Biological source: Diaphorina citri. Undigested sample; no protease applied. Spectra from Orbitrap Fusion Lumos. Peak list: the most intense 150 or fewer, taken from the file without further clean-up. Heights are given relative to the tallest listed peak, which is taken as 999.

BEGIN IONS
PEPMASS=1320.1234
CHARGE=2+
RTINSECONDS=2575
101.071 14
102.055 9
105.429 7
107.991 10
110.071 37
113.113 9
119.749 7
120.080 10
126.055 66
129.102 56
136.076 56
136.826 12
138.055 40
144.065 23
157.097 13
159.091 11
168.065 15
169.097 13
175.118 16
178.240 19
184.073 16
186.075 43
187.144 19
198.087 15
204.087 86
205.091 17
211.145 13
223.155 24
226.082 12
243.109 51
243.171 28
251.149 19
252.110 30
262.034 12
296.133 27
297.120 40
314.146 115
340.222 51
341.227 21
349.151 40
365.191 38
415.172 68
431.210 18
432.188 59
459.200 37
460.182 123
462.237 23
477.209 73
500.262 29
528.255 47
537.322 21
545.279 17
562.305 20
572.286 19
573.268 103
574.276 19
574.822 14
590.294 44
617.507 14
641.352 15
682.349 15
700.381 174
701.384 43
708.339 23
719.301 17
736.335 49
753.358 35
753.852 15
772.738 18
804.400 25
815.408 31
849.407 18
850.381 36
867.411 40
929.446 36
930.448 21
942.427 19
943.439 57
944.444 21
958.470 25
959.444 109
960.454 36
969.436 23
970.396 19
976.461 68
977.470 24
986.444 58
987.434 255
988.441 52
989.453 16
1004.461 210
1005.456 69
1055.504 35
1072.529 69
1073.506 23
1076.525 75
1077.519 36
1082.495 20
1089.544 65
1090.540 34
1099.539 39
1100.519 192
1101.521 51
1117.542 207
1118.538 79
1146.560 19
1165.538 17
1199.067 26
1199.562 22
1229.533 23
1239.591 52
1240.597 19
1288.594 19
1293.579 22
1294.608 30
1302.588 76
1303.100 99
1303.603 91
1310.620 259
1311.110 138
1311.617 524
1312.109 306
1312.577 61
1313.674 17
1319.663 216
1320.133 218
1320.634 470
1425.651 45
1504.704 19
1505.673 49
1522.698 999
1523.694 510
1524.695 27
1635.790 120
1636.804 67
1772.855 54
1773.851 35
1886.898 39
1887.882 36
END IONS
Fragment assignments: {"537.322": "y4+", "700.381": "y5+ +Y", "815.408": "y6+ +D", "929.446": "y7+ +N", "1076.525": "y8+ +F", "1239.591": "y9+ +Y", "1310.620": "y10+ +A", "1425.651": "y11+ +D", "1522.698": "y12+ +P", "1635.790": "y13+ +I", "1772.855": "y14+ +H", "1886.898": "y15+ +N", "1199.067": "y19++", "243.109": "b2+ +QN", "314.146": "b3+ +A", "477.209": "b4+ +Y", "590.294": "b5+ +L", "753.358": "b6+ +Y", "867.411": "b7+ +N", "1004.461": "b8+ +H", "1117.542": "b9+ +I", "1293.579": "y10-NH3+", "1504.704": "y12-H2O+", "1505.673": "y12-NH3+", "1073.506": "y17-NH3++", "226.082": "b2-NH3+", "296.133": "b3-H2O+", "297.120": "b3-NH3+", "459.200": "b4-H2O+", "460.182": "b4-NH3+", "572.286": "b5-H2O+", "573.268": "b5-NH3+", "736.335": "b6-NH3+", "850.381": "b7-NH3+", "986.444": "b8-H2O+", "987.434": "b8-NH3+", "1099.539": "b9-H2O+", "1100.519": "b9-NH3+", "1312.577": "b11-NH3+", "101.071": "a1+", "976.461": "a8+", "1089.544": "a9+", "1311.617": "precursor-NH3++", "211.145": "int IP", "223.155": "int HI-CO", "251.149": "int HI", "252.110": "int NH", "349.151": "int NAY", "365.191": "int NHI", "415.172": "int YNH", "462.237": "int NAYL", "528.255": "int LYNH", "110.071": "immonium H", "120.080": "immonium F", "136.076": "immonium Y", "574.276": "b5-NH3+ 13C", "701.384": "y5+ 13C", "930.448": "y7+ 13C", "977.470": "a8+ 13C", "988.441": "b8-NH3+ 13C", "1005.456": "b8+ 13C", "1077.519": "y8+ 13C", "1090.540": "a9+ 13C", "1101.521": "b9-NH3+ 13C", "1118.538": "b9+ 13C", "1199.562": "y19++ 13C", "1240.597": "y9+ 13C", "1312.109": "precursor-NH3++ 13C", "1523.694": "y12+ 13C", "1524.695": "y12+ 13C2", "1636.804": "y13+ 13C", "1773.851": "y14+ 13C"}
Rank 1: QNAYLYNHIPDAYFNDYSRYL-[-0.9840]
Assignment confidence: 99%
Other candidates: none close
Mods: amidation on the C-terminus | Molecular formula: C123H167N31O35 | Theoretical neutral mass: 2638.2241 Da | Backbone bonds with an ion: 16 of 20 | From protein: Prohormone-2-like (LOC103508851, A0A3Q0IS93) | Position in protein: 109-129 | Measured neutral mass: 2638.232 Da | Stretches of unproven order: Q1-N2, S18-L21